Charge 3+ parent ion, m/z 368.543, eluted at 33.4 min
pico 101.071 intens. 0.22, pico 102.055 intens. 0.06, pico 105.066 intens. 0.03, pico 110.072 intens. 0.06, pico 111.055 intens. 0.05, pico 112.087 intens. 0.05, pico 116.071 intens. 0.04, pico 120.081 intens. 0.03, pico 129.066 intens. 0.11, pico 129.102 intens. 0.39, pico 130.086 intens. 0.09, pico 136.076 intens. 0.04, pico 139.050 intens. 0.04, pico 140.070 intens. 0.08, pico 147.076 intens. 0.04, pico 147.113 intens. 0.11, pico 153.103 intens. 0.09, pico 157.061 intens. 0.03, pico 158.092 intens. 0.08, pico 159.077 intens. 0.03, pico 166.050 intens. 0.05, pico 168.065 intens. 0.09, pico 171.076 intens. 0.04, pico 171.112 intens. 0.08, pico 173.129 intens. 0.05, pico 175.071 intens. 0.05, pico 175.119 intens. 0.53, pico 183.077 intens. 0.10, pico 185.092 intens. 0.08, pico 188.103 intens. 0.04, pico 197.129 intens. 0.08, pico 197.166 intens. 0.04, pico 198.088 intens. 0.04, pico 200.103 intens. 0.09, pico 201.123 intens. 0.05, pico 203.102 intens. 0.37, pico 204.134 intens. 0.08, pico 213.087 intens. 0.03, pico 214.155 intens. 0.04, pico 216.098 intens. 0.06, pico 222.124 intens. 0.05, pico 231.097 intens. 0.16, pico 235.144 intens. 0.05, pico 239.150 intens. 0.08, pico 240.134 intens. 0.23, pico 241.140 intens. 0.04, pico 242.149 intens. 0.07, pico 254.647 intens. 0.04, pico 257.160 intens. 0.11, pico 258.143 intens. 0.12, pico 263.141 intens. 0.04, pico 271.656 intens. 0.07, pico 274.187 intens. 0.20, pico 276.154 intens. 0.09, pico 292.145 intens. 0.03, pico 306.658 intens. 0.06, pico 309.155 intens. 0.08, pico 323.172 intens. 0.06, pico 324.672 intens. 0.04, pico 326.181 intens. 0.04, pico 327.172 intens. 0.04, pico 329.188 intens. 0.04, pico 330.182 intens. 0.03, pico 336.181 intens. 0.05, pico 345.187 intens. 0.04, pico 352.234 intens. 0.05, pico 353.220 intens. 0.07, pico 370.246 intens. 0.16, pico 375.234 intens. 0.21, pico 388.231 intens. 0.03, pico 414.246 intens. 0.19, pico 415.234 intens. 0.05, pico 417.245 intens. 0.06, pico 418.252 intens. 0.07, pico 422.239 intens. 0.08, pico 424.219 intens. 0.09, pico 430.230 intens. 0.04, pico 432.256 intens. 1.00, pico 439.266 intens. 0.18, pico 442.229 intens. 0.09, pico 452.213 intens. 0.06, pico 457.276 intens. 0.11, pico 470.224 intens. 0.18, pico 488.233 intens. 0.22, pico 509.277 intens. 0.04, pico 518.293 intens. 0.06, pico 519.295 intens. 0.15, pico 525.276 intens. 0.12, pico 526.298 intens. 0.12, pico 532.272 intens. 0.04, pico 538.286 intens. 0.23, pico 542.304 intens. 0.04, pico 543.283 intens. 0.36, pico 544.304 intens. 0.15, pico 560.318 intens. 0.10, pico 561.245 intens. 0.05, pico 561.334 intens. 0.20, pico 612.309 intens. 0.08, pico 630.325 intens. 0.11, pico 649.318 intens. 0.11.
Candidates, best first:
  KQLSSQGTVR	confident, 99%
Chemical formula: C45H82N16O16 | Protein's organism: Homo sapiens
Annotation:
ion	m/z
imm Q	101.071
imm R-NH3	112.087
b2-H2O++	120.081
internal SS-CO	147.076
internal SS-H2O	157.061
y1-NH3+	158.092
internal GT	159.077
internal LS-CO	173.129
internal SS	175.071
y1+	175.119
internal SQ-CO	188.103
internal SQ-H2O	198.088
internal LS	201.123
internal QL-CO	214.155
internal SQ	216.098
b2-H2O+	239.150
b2-NH3+	240.134
internal QL	242.149
b2+	257.160
internal GTV	258.143
y5-H2O++	271.656
y2+	274.187
b3-H2O+	352.234
b3-NH3+	353.220
b3+	370.246
y3+	375.234
y4-H2O+	414.246
y4-NH3+	415.234
y4+	432.256
b4-H2O+	439.266
b4+	457.276
b5-H2O+	526.298
y5-H2O+	542.304
y5-NH3+	543.283
b5+	544.304
y5+	560.318
y6-NH3+	630.325

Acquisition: Species sampled: Homo sapiens. Sample conditions: material: cell line; strain: PEO1. For digestion, trypsin was used. How were the ions fragmented? By HCD.